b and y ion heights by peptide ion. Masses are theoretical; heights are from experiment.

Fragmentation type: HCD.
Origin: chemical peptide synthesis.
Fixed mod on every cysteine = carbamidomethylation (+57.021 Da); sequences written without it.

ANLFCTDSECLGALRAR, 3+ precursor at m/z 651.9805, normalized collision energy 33
175.119 17 y1
186.087 44 b2
246.156 2 y2
299.171 14 b3
446.240 1 b4
458.761 6 y8(2+)
523.282 1 y9(2+)
566.798 43 y10(2+)
624.312 15 y11(2+)
674.836 37 y12(2+)
754.851 100 y13(2+)
828.385 86 y14(2+)
884.927 27 y15(2+)
916.515 2 y8
941.949 1 y16(2+)

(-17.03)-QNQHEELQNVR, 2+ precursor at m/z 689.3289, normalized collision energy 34
175.119 33 y1
226.082 18 b2
274.187 11 y2
354.141 9 b3
388.230 25 y3
431.688 1 b7(2+)
491.200 49 b4
512.762 71 y8(2+)
516.289 38 y4
552.739 1 b9(2+)
576.791 2 y9(2+)
620.242 40 b5
629.373 52 y5
633.813 1 y10(2+)
749.285 34 b6
758.416 78 y6
862.369 14 b7
887.458 100 y7
990.428 7 b8
1024.517 27 y8
1104.470 5 b9
1203.539 2 b10

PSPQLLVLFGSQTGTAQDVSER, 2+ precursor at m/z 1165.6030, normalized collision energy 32
175.119 21 y1
185.092 11 b2
282.145 3 b3
304.162 7 y2
391.194 24 y3
410.203 49 b4
490.262 49 y4
523.287 64 b5
605.289 12 y5
636.372 68 b6
733.348 10 y6
735.440 56 b7
804.385 13 y7
848.524 28 b8
905.432 7 y8
962.454 27 y9
995.592 11 b9
1052.614 5 b10
1063.501 28 y10
1073.561 7 y20(2+)
1117.077 2 y21(2+)
1139.646 2 b11
1191.560 13 y11
1278.592 26 y12
1335.614 100 y13
1482.682 85 y14
1595.766 84 y15
1694.834 42 y16
1807.918 19 y17
1921.003 5 y18

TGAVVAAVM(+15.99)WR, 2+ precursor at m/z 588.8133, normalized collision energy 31
159.076 30 b2
175.119 8 y1
230.114 100 b3
329.182 57 b4
361.198 6 y2
424.726 3 y7(2+)
428.250 13 b5
499.287 5 b6
508.234 11 y3
570.325 4 b7
607.302 21 y4
678.339 43 y5
749.376 96 y6
848.445 85 y7
947.513 13 y8
1018.550 3 y9

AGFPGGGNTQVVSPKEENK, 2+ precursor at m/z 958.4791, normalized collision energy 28
261.156 4 y2
390.198 2 y3
519.241 4 y4
744.389 19 y6
820.916 100 y16(2+)
831.421 27 y7
887.401 2 b10
894.450 15 y17(2+)
922.961 2 y18(2+)
930.489 10 y8
986.469 4 b11
1029.557 6 y9
1085.537 8 b12
1157.616 2 y10
1172.569 4 b13
1258.664 4 y11

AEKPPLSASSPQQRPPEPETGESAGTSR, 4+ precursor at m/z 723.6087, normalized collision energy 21
201.087 4 b2
262.151 1 y2
289.648 3 y6(2+)
329.182 2 b3
354.170 1 y7(2+)
363.199 2 y3
397.724 6 b8(2+)
420.220 18 y4
433.204 8 y9(2+)
441.240 7 b9(2+)
484.756 9 b10(2+)
491.257 9 y5
533.282 1 b11(2+)
546.252 30 y11(2+)
578.289 16 y6
597.312 3 b12(2+)
600.979 4 b17(3+)
641.977 100 y18(3+)
661.341 3 b13(2+)
670.987 17 y19(3+)
676.345 4 b19(3+)
699.998 5 y20(3+)
707.332 5 y7
707.826 6 y14(2+)
729.034 2 b21(3+)
739.392 8 b14(2+)
752.688 2 y22(3+)
764.353 10 y8
772.049 5 b22(3+)
785.876 7 y15(2+)
794.441 7 b8
801.059 3 b23(3+)
843.745 1 b25(3+)
849.906 10 y16(2+)
855.084 6 y25(3+)
865.401 8 y9
881.473 7 b9
897.783 2 y26(3+)
900.966 28 b17(2+)
913.935 7 y17(2+)
962.461 73 y18(2+)
968.505 26 b10
994.444 1 y10
1005.977 6 y19(2+)
1014.013 8 b19(2+)
1049.493 4 y20(2+)
1064.537 3 b20(2+)
1065.557 2 b11
1091.496 3 y11
1093.048 1 b21(2+)
1157.569 2 b22(2+)

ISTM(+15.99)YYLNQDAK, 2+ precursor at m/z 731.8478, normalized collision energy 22
147.113 10 y1
201.123 8 b2
218.150 16 y2
302.171 3 b3
333.177 13 y3
449.206 16 b4
461.235 13 y4
575.278 39 y5
581.266 15 y9(2+)
612.270 18 b5
631.790 100 y10(2+)
675.306 32 y11(2+)
688.362 40 y6
775.333 17 b6
851.426 52 y7
888.417 10 b7
1002.460 5 b8
1014.489 49 y8
1130.519 5 b9
1161.525 15 y9
1245.546 6 b10
1262.572 9 y10
1316.583 5 b11
1349.604 8 y11

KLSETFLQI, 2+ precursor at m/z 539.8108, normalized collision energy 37
132.102 54 y1
242.186 9 b2
260.160 13 y2
329.218 6 b3
373.245 2 y3
458.261 12 b4
559.309 36 b5
706.377 100 b6
819.461 29 b7
947.520 5 b8